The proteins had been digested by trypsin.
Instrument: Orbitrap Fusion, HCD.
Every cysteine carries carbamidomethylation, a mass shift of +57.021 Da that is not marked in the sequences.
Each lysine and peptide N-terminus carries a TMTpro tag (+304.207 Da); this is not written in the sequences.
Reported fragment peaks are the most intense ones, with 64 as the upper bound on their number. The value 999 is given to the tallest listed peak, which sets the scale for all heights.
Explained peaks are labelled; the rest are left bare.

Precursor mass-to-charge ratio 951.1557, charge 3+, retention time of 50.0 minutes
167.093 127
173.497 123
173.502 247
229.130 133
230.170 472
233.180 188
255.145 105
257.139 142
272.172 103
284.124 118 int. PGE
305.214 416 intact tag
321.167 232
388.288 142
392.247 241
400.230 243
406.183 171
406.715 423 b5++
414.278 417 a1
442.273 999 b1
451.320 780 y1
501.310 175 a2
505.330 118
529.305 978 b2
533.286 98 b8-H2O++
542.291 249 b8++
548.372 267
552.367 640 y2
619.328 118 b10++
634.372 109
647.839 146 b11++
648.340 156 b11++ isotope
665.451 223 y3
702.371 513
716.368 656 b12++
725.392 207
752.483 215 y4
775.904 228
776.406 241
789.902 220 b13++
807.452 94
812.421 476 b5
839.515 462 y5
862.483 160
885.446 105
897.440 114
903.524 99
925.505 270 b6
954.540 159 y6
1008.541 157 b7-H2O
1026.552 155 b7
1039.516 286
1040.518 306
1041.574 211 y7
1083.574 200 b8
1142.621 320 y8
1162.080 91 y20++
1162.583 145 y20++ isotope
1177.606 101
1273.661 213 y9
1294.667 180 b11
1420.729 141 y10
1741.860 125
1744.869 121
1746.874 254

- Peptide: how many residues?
  Peptide length = 22 residues.

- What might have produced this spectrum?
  {"HSPGEITGPGGHFMTSDSSLTK": 0.99}

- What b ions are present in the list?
  b1, b2, b5, b6, b7, b8, b10, b11, b12 and b13.

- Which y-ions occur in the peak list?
  y1, y2, y3, y4, y5, y6, y7, y8, y9, y10 and y20.